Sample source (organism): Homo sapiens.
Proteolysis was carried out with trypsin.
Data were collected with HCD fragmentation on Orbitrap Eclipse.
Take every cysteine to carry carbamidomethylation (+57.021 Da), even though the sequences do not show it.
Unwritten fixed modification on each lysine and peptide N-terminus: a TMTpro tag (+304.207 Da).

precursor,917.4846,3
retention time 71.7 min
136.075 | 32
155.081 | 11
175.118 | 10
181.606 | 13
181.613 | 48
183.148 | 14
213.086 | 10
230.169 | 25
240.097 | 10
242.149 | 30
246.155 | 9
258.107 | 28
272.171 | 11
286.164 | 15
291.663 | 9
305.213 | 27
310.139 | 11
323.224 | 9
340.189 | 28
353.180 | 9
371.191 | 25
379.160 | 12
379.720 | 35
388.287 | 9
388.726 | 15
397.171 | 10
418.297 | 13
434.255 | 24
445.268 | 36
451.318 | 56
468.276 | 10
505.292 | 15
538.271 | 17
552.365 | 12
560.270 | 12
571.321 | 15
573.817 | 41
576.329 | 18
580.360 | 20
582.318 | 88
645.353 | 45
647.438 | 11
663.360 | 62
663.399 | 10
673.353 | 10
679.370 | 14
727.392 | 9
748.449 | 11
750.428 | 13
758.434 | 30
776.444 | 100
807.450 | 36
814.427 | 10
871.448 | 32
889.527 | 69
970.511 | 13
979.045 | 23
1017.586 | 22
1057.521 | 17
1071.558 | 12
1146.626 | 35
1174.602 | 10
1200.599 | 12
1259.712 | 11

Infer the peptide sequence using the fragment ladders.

With a charge of 3+, the precursor at m/z 917.4846 amounts to 2749.432 Da as a neutral molecule.

y fragments, read from the C-terminus, starting with one water and one proton (19.018):
y1 451.318: +432.300 = K(+304.21)
y2 580.360: +129.042 = E
y3 727.392: +147.032 = M(+15.99)
y4 814.427: +87.035 = S
y5 871.448: +57.021 = G
Subtract the last y ion from the whole peptide (MH+): 1878.99 = a stretch that the mass alone does not identify

b series, N-terminal end first, starting from the mass of a proton (1.007):
b1 434.255: +433.248 = E with the terminal +304.21
b2 505.292: +71.037 = A
b3 576.329: +71.037 = A
b4 663.360: +87.031 = S
b5 776.444: +113.084 = L/I
b6 889.527: +113.083 = L/I
b7 1017.586: +128.059 = Q
b8 1146.626: +129.040 = E
b9 1259.712: +113.086 = L/I

The complement of y 871.448 lies 620.29 from b 1259.712: a stretch that the mass alone does not identify

From these steps alone: EAASLLQEL<gap 620.29>GSM[Oxidation]EK. Any L could be I.

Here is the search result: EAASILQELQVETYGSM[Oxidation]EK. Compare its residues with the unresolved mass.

QVETY weighs 620.281, for the gap of 620.29.
Peptide mass: 2749.434 Da (calculated).

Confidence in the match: secure
Explained peaks:
  136.075 imm(Y)
  240.097 internal-QE-18
  242.149 internal-LQ
  258.107 internal-QE
  305.213 tag ion
  353.180 internal-LQE-18
  371.191 internal-LQE
  434.255 b1
  451.318 y1
  505.292 b2
  576.329 b3
  580.360 y2
  645.353 b4-18
  663.360 b4
  663.399 y3-64
  727.392 y3
  748.449 a5
  750.428 y4-64
  758.434 b5-18
  776.444 b5
  807.450 y5-64
  814.427 y4
  871.448 y5
  889.527 b6
  970.511 y6-64
  1017.586 b7
  1071.558 y7-64
  1146.626 b8
  1200.599 y8-64
  1259.712 b9